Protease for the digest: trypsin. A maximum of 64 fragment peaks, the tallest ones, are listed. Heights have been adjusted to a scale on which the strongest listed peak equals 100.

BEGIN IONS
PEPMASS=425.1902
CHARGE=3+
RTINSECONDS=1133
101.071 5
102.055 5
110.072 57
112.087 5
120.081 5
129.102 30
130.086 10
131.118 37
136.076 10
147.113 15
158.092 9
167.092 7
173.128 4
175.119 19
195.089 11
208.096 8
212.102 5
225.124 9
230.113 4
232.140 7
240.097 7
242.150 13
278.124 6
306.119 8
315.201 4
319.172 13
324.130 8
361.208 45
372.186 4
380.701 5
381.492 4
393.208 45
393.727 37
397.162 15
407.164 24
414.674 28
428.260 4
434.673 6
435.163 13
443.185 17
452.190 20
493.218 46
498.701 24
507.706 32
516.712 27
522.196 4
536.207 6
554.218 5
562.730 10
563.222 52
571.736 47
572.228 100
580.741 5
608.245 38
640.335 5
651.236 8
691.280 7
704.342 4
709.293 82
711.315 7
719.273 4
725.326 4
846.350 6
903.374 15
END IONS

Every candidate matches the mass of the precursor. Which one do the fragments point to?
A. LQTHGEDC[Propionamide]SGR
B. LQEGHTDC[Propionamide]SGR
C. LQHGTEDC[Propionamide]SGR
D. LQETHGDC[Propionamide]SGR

Best fit: B
Series b and y, matched ions: 8 for A, 12 for B, 8 for C and 10 for D.

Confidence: 0.90
Interpreted peaks: 572.228 [y(10)-NH3++], 709.293 [y(6)+], 110.072 [H immonium], 571.736 [y(10)-H2O++], 493.218 [y(4)+], 608.245 [y(5)+], 507.706 [y(9)-H2O++], 414.674 [y(7)-H2O++], 516.712 [y(9)++], 452.190 [y(8)++], 175.119 [y(1)+], 443.185 [y(8)-H2O++], 903.374 [y(8)+], 319.172 [y(3)+], 242.150 [b(2)+], 195.089 [int(GH)], 158.092 [y(1)-NH3+], 225.124 [b(2)-NH3+], 306.119 [int(EGH-H2O)], 324.130 [int(EGH)], 167.092 [int(GH-CO)], 232.140 [y(2)+], 691.280 [y(6)-H2O+], 846.350 [y(7)+], 101.071 [Q immonium], 112.087 [R-NH3 immonium], 102.055 [E immonium], 580.741 [y(10)++]